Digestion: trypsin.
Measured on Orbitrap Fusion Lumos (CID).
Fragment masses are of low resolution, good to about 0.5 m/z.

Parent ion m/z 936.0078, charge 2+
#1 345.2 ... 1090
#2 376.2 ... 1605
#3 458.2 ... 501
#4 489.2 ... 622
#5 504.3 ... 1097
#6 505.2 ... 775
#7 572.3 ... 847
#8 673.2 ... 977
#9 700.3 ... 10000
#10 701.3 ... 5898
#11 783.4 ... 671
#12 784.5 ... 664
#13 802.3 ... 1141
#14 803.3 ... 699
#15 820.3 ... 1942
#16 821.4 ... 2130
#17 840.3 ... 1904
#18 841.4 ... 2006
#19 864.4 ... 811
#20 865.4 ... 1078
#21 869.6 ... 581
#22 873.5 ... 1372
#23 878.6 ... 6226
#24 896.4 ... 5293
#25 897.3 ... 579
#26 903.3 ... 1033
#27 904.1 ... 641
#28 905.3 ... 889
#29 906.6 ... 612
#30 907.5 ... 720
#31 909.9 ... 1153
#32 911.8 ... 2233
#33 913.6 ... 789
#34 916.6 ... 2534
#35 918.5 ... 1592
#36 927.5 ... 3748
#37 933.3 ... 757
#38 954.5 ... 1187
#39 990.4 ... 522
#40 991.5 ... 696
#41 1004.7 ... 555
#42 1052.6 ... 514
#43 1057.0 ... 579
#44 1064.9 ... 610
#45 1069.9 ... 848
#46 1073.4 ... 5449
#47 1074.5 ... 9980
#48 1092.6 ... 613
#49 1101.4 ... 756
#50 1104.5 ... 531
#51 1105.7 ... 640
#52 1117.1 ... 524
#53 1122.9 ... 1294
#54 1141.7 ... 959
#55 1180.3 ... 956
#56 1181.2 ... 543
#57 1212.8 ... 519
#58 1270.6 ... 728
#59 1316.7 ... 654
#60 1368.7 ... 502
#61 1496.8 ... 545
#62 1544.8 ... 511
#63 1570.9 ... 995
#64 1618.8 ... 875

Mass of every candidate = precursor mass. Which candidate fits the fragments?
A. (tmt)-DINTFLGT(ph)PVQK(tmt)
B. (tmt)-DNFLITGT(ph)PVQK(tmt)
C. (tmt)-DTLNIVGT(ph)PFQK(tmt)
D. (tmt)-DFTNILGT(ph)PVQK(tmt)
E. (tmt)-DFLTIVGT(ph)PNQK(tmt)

A.

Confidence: 99%
Ion assignments: 700.3 y4, 701.3 y4 iso1, 1073.4 b8-H3PO4, 820.3 b5, 376.2 y1, 802.3 b5-H2O, 504.3 y2, 345.2 b1, 673.2 b4, 572.3 b3, 864.4 y5-NH3, 783.4 y5-H3PO4, 458.2 b2